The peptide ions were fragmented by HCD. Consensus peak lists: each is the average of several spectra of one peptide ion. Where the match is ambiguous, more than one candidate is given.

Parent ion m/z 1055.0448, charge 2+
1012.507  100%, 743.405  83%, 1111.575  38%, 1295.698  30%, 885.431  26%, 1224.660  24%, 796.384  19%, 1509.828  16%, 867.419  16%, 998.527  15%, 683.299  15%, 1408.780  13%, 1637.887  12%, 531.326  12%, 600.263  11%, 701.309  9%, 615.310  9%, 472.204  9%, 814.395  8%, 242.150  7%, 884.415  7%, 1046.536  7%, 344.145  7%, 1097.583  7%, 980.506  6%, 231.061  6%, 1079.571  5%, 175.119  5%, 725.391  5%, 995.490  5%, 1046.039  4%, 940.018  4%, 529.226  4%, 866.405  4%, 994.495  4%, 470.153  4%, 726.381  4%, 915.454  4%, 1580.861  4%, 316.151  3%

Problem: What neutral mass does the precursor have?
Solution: By the relation M = (m/z − 1.00728) × 2, M is 2108.075 Da.

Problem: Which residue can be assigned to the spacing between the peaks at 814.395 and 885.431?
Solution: Peak-to-peak difference 71.036; matches alanine (A), residue mass 71.037.

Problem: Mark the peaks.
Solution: 231.061 b2; 242.150 LQ internal; 316.151 a3; 344.145 b3; 472.204 b4; 529.226 b5; 531.326 y4; 600.263 b6; 683.299 b7-H2O; 701.309 b7; 725.391 y6-H2O; 726.381 y6-NH3; 743.405 y6; 796.384 b8-H2O; 814.395 b8; 867.419 b9-H2O; 885.431 b9; 915.454 y8; 940.018 y18 2+; 980.506 b10-H2O; 994.495 y9-H2O; 995.490 y9-H2O M+1; 1012.507 y9; 1046.039 precursor-H2O 2+; 1046.536 precursor-NH3 2+; 1079.571 b11-H2O; 1097.583 b11; 1111.575 y10; 1224.660 y11; 1295.698 y12; 1408.780 y13; 1509.828 y14; 1580.861 y15; 1637.887 y16

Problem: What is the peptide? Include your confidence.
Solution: N(deam)DLQGATLAIVPGDPDRVEK, very high

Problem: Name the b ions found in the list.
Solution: b2, b3, b4, b5, b6, b7, b8, b9 and b11.

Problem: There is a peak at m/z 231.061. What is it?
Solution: m/z 231.061, ion b2, the first 2 residues (ND), charge 1+.

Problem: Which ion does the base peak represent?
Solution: That's y9 at m/z 1012.507, in other words the last 9 residues (PGDPDRVEK), charge 1+.